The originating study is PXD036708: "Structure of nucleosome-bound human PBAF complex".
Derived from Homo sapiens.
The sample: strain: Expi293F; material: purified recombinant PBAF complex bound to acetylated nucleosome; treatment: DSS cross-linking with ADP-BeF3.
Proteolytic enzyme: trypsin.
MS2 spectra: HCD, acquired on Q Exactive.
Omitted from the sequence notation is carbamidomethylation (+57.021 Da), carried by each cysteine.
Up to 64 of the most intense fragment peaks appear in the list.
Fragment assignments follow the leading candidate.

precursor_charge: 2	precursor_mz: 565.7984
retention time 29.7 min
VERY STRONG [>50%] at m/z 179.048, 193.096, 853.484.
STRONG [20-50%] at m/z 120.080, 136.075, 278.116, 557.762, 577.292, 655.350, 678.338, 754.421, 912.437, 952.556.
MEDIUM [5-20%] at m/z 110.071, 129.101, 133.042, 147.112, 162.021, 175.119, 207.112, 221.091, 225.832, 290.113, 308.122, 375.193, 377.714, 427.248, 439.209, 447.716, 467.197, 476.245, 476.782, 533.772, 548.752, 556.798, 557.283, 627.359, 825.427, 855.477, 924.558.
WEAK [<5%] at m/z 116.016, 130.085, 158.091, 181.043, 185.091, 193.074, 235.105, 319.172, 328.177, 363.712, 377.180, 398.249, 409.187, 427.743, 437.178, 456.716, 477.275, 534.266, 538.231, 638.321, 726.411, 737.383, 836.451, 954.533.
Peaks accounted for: 179.048 [y1] | 853.484 [b7] | 278.116 [y2] | 952.556 [b8] | 655.350 [b5] | 754.421 [b6] | 427.248 [b7^2+] | 133.042 [Imm-C(cam)] | 476.245 [y4] | 556.798 [precursor-H2O^2+] | 924.558 [a8] | 627.359 [a5] | 377.714 [b6^2+] | 476.782 [b8^2+] | 557.283 [precursor-NH3^2+] | 836.451 [b7-NH3] | 377.180 [y3] | 638.321 [b5-NH3] | 737.383 [b6-NH3] | 319.172 [b5-H2O^2+] | 398.249 [b3] | 328.177 [b5^2+]
Top hit: QLRQEVVVC (prob. 0.98)
Mods: only the fixed ones
Intensity explained: 46%
Protein: SWI/SNF-related matrix-associated actin-dependent regulator of chromatin subfamily A member 4 (SMARCA4, P51532)
Protein's organism: Homo sapiens